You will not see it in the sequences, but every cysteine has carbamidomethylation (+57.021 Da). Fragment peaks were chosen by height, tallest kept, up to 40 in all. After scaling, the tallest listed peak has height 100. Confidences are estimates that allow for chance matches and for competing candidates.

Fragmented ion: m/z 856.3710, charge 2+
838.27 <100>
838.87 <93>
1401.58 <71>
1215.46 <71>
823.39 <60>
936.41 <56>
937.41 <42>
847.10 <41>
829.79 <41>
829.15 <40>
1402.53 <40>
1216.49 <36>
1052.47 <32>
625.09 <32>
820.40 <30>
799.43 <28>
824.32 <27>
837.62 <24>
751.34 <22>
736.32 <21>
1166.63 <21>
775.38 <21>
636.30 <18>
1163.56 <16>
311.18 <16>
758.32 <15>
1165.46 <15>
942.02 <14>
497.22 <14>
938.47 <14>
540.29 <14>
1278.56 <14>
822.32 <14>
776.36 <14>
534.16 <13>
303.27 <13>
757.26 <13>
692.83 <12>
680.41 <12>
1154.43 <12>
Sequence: NPVWYDDADFADQR, very strong, 99%
Chemical formula: C76H102N20O26 | Precursor mass error: +0.0 ppm | Share of listed intensity explained: 43% | Cleavages seen: 9 of 13 | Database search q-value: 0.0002 | Protein: PKD/Chitinase domain-containing protein (CHLRE_09g396750v5, A0A2K3DD47) | Position in protein: 1262-1275 | Species: Chlamydomonas reinhardtii | Observed mass: 1710.727 Da | Order taken from the database: P2-V3, F10-D12, Q13-R14
Fragment assignments:
838.27 <100> (unassigned)
838.87 <93> (unassigned)
1401.58 <71> (y11)
1215.46 <71> (y10)
823.39 <60> (unassigned)
936.41 <56> (unassigned)
937.41 <42> (y8)
847.10 <41> (precursor-H2O++)
829.79 <41> (unassigned)
829.15 <40> (unassigned)
1402.53 <40> (y11 isotope)
1216.49 <36> (y10 isotope)
1052.47 <32> (y9)
625.09 <32> (unassigned)
820.40 <30> (unassigned)
799.43 <28> (y13++)
824.32 <27> (unassigned)
837.62 <24> (unassigned)
751.34 <22> (y6)
736.32 <21> (unassigned)
1166.63 <21> (unassigned)
775.38 <21> (b6)
636.30 <18> (y5)
1163.56 <16> (unassigned)
311.18 <16> (b3)
758.32 <15> (b6-NH3)
1165.46 <15> (unassigned)
942.02 <14> (unassigned)
497.22 <14> (b4)
938.47 <14> (y8 isotope)
540.29 <14> (unassigned)
1278.56 <14> (unassigned)
822.32 <14> (y7)
776.36 <14> (unassigned)
534.16 <13> (unassigned)
303.27 <13> (y2)
757.26 <13> (b6-H2O)
692.83 <12> (unassigned)
680.41 <12> (unassigned)
1154.43 <12> (unassigned)

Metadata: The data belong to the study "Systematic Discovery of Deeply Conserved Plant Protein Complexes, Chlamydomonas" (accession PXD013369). The sample derives from Chlamydomonas reinhardtii. Experimental condition: run type: fraction series; strain: UTEX 2337 (cell wall-less); material: whole cells; extract: nuclear extract (CelLytic PN kit); method: size exclusion fractionation (BioSep-SEC-s4000), Orbitrap Fusion; fraction: 14. Digestion enzyme: trypsin. Fragment masses are of low resolution, good to about 0.5 m/z.